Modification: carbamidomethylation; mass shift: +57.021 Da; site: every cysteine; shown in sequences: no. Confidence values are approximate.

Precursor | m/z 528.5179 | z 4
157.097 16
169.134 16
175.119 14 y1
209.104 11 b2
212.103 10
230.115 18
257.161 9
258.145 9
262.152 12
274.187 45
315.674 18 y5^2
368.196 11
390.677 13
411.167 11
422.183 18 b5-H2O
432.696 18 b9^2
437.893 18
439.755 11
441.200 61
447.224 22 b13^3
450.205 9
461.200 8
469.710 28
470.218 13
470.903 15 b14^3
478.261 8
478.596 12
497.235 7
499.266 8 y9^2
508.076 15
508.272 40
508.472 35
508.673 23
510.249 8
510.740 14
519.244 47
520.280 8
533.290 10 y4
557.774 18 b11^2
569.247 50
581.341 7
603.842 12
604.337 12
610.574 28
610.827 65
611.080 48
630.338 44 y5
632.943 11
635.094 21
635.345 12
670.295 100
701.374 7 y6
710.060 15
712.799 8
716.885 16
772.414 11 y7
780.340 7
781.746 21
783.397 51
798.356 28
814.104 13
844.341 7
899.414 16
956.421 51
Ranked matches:
1. HASSGSTVHIHPQAAPVVCR (probable)
Precursor neutral mass: 2110.042 Da
Likely interfering peptide: VGTQTFCSR/2 at m/z 528.25, with b2 157.097, b3 258.145, y2 262.152, y4 569.247, y5 670.295, y6 798.356, y8 956.421

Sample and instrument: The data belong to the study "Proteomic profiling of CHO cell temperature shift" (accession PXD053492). Sample origin: Cricetulus griseus. Sample conditions: strain: CHO-K1 (monoclonal antibody producing); material: cells; medium: SFM-II; treatment: temperature shift to 31 °C. Cleavage enzyme: trypsin. Fragment spectra were generated by HCD and measured on Orbitrap Eclipse.